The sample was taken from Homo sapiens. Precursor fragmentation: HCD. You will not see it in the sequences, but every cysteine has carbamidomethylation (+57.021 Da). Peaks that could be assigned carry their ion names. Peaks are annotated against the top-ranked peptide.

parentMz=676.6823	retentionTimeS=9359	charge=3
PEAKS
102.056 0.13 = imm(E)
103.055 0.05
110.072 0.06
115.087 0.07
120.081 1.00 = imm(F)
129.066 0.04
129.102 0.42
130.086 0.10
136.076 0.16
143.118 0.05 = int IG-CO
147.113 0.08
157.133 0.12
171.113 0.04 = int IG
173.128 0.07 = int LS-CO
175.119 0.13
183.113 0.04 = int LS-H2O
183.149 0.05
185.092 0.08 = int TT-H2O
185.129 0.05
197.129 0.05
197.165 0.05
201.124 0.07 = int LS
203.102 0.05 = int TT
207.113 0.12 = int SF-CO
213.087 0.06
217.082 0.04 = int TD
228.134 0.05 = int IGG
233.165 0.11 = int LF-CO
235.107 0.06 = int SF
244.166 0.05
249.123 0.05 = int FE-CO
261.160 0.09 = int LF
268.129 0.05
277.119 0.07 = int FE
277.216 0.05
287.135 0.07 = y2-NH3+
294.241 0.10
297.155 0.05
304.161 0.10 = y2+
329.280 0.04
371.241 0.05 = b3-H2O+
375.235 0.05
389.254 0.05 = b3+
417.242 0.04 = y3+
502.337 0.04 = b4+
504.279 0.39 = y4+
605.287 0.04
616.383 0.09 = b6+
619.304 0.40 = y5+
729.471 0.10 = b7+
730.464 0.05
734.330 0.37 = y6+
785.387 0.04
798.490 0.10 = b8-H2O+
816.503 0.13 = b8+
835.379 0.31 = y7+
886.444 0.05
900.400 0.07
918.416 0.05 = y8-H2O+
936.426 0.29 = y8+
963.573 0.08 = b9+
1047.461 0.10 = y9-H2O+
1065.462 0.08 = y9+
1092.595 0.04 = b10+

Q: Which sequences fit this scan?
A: KLFIGGLSFETTDDSLRE - 99%

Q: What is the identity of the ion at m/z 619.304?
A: That's y5+ at m/z 619.304, in other words the last 5 residues (DSLRE), charge 1+.

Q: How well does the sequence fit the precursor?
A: The calculated m/z comes out at 676.6810, for an error of +1.9 ppm.

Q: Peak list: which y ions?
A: y2, y3, y4, y5, y6, y7, y8 and y9.